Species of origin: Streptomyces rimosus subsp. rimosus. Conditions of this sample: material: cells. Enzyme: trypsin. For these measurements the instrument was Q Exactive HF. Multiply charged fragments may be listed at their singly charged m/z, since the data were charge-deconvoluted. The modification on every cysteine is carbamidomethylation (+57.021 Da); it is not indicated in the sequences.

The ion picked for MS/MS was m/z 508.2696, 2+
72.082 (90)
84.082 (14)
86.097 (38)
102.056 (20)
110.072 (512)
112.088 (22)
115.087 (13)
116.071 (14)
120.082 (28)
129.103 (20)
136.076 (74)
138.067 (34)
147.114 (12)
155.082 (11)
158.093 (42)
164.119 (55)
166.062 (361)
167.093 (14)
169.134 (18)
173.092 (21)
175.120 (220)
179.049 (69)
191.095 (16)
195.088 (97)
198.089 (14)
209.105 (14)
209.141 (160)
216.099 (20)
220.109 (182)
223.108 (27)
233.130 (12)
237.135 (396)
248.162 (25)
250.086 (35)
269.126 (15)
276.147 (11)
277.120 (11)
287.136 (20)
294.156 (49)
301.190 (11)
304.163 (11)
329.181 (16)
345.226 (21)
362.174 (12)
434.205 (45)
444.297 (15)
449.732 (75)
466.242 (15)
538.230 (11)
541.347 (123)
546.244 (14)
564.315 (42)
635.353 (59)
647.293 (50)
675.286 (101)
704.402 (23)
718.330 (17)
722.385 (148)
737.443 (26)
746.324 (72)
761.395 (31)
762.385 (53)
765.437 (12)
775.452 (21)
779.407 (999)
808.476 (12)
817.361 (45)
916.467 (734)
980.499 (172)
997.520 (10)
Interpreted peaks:
m/z 779.407: y7
m/z 916.467: y8
m/z 110.072: imm. H
m/z 237.135: b2
m/z 175.120: y1
m/z 209.141: a2
m/z 722.385: y6
m/z 195.088: HG internal
m/z 72.082: imm. V
m/z 449.732: y8-H2O++
m/z 635.353: y5
m/z 762.385: y7-NH3
m/z 294.156: b3
m/z 434.205: y3-NH3
m/z 564.315: y4
m/z 158.093: y1-NH3
m/z 86.097: imm. L/I
m/z 761.395: y7-H2O
m/z 120.082: imm. F
m/z 112.088: imm. R-NH3
m/z 102.056: imm. E
m/z 287.136: y2-NH3
m/z 216.099: GSA internal
m/z 329.181: GSAL internal
m/z 198.089: GSA-H2O internal
m/z 167.093: HG-CO internal
m/z 277.120: FE internal
m/z 276.147: b3-H2O
m/z 304.163: y2
Possible peptides: {"VHGSALFER": "confident"}
Modified residues: none
Molecular formula: C45H70N14O13
Precursor mass error: -0.0 ppm
Matched intensity: 69%
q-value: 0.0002
Source protein: Polyribonucleotide nucleotidyltransferase (pnp, A0ABY3YWZ8)
Observed mass: 1014.525 Da
Stretches of unproven order: L6-F7